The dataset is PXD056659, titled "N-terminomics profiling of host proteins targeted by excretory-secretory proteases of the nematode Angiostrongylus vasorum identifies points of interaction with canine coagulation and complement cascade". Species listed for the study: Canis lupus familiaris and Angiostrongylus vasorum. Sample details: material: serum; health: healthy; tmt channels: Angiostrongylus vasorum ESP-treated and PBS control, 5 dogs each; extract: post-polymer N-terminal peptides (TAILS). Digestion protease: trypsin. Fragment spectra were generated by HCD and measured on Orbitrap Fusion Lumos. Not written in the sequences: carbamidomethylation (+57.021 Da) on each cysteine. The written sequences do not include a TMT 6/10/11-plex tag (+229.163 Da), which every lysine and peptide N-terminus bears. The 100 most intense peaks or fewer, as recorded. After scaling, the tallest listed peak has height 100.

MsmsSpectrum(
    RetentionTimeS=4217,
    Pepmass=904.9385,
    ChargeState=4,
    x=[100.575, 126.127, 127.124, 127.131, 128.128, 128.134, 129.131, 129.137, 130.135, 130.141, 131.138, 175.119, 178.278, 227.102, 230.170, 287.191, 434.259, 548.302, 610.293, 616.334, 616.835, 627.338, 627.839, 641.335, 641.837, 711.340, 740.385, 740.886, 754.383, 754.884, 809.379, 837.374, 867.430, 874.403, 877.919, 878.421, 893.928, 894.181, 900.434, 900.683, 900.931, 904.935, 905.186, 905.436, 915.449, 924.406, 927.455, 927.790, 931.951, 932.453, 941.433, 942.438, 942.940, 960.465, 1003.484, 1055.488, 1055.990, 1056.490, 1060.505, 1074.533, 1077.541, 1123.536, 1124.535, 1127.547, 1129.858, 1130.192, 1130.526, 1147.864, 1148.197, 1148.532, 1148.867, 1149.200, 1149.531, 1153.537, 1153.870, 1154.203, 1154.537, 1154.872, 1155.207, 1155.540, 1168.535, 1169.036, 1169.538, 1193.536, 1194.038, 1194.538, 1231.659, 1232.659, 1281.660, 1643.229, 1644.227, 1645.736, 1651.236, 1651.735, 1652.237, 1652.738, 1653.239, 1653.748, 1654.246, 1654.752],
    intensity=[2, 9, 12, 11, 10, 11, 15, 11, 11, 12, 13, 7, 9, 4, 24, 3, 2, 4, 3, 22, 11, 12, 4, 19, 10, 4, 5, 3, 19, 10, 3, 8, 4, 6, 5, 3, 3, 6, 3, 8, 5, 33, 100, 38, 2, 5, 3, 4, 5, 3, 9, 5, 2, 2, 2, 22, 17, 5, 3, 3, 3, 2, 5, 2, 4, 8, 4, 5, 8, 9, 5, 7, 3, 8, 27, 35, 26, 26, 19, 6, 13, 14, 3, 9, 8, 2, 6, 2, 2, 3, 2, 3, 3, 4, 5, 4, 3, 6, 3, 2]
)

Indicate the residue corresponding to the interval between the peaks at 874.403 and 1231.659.
Gap 357.256: lysine (K) with a TMT 6/10/11-plex tag, residue mass 357.258.

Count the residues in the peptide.
24 amino acid residues.

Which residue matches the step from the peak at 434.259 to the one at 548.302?
Measured gap 114.043 versus residue mass 114.043: a match to asparagine (N).

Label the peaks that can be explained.
175.119 [y1+ +R], 610.293 [y5+], 711.340 [y6+ +T], 874.403 [y7+ +Y], 1231.659 [y8+ +K], 616.334 [y8++], 877.919 [y12++], 1055.488 [y15++ +PEE], 1168.535 [y17++ +PE], 927.455 [y19+++ +SK], 287.191 [b1+ +G], 434.259 [b2+ +F], 548.302 [b3+ +N], 837.374 [b5+ +CE], 924.406 [b6+ +S], 1281.660 [b7+ +K], 641.335 [b7++], 754.383 [b9++ +PE], 867.430 [b11++ +PE], 931.951 [b12++ +E], 1193.536 [b16++], 809.379 [a5+], 900.434 [precursor-H2O++++], 900.683 [precursor-NH3++++], 904.935 [precursor++++], 227.102 [int. PE], 230.170 [tag ion], 126.127 [reporter ion], 127.124 [reporter ion], 127.131 [reporter ion], 128.128 [reporter ion], 128.134 [reporter ion], 129.131 [reporter ion], 129.137 [reporter ion], 130.135 [reporter ion], 130.141 [reporter ion], 131.138 [reporter ion], 616.835 [y8++ 13C], 641.837 [b7++ 13C], 754.884 [b9++ 13C], 878.421 [y12++ 13C], 900.931 [precursor-NH3++++ 13C], 905.186 [precursor++++ 13C], 905.436 [precursor++++ 13C2], 927.790 [y19+++ 13C], 932.453 [b12++ 13C], 1055.990 [y15++ 13C], 1056.490 [y15++ 13C2], 1169.036 [y17++ 13C], 1169.538 [y17++ 13C2], 1194.038 [b16++ 13C], 1194.538 [b16++ 13C2], 1232.659 [y8+ 13C]

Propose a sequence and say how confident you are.
GFNCESKPEPEETCFDKYTGNTYR [99%]

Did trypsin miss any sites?
1: after K17.